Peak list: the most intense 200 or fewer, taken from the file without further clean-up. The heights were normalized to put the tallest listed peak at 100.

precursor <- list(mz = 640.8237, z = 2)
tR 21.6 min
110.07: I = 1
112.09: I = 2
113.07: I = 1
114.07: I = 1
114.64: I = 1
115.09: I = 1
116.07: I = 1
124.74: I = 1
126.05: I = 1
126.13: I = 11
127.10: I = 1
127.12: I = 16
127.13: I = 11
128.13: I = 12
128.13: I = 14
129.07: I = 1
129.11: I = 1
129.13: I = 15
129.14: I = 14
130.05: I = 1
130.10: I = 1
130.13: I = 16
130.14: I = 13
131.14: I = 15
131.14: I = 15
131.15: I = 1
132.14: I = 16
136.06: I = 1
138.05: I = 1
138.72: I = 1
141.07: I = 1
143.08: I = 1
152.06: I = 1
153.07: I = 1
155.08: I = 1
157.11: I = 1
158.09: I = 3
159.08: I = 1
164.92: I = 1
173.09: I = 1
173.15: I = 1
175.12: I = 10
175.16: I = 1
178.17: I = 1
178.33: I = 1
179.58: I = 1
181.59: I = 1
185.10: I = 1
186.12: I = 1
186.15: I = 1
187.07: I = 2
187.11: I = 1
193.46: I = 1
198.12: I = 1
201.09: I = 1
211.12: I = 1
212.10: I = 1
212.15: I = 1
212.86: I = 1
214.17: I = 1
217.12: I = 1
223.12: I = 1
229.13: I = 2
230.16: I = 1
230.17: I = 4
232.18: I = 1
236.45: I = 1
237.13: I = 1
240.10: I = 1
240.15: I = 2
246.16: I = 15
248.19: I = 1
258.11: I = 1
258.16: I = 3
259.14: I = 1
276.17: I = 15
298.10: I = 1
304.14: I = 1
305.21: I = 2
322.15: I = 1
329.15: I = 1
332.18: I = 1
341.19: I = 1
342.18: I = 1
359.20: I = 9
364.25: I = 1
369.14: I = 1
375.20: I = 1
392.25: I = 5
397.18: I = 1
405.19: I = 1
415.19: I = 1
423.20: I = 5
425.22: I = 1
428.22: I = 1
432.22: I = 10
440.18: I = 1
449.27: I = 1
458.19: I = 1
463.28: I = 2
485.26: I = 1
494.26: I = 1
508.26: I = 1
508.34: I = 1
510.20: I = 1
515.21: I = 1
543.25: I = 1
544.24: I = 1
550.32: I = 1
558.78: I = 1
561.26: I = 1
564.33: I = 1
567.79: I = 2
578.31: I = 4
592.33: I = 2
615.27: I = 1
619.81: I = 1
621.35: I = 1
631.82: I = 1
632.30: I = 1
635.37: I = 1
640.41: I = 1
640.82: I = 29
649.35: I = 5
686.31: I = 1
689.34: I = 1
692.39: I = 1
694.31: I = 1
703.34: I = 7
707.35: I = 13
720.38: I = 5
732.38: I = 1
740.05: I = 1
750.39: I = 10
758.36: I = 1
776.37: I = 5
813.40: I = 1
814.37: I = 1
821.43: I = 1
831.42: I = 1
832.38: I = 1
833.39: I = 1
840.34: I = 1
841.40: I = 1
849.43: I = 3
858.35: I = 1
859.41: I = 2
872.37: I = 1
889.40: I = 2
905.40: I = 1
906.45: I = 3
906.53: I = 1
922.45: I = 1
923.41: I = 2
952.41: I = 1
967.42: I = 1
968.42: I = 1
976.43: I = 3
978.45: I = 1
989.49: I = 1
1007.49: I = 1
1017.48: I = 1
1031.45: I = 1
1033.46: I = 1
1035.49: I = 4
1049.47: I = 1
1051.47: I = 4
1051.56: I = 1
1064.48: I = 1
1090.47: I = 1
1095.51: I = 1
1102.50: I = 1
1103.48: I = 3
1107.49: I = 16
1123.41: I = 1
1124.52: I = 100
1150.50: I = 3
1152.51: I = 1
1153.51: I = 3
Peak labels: 175.12 = y1 +R, 246.16 = y2 +A, 375.20 = y3 +E, 432.22 = y4 +G, 561.26 = y5 +E, 632.30 = y6 +A, 703.34 = y7 +A, 832.38 = y8 +E, 889.40 = y9 +G, 392.25 = b1 +[TMTpro]-S, 449.27 = b2 +G, 578.31 = b3 +E, 649.35 = b4 +A, 720.38 = b5 +A, 849.43 = b6 +E, 906.45 = b7 +G, 1035.49 = b8 +E, 157.11 = y1-H2O, 158.09 = y1-NH3, 229.13 = y2-NH3, 415.19 = y4-NH3, 543.25 = y5-H2O, 544.24 = y5-NH3, 615.27 = y6-NH3, 686.31 = y7-NH3, 814.37 = y8-H2O, 872.37 = y9-NH3, 831.42 = b6-H2O, 1017.48 = b8-H2O, 364.25 = a1, 550.32 = a3, 621.35 = a4, 692.39 = a5, 821.43 = a6, 1007.49 = a8, 631.82 = precursor-H2O++, 640.82 = precursor++, 240.10 = internal GEA-H2O, 258.11 = internal GEA, 329.15 = internal GEAA, 112.09 = immonium R-NH3, 129.11 = immonium R, 305.21 = intact tag, 126.13 = reporter ion, 127.12 = reporter ion, 127.13 = reporter ion, 128.13 = reporter ion, 128.13 = reporter ion, 129.13 = reporter ion, 129.14 = reporter ion, 130.13 = reporter ion, 130.14 = reporter ion, 131.14 = reporter ion, 131.14 = reporter ion, 131.15 = reporter ion, 132.14 = reporter ion
Match: [TMTpro]-SGEAAEGEAR
Assignment confidence: very strong
Other contenders: none
Theoretical neutral mass: 1279.6329 Da
Taxon: Mus musculus
Measured neutral mass: 1279.633 Da

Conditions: The biological source of the sample is Mus musculus. Experimental condition: material: chondrocytes; extract: total protein (unenriched); fraction: 03. The sample was digested using trypsin. The mass spectrometer was Orbitrap Fusion Lumos.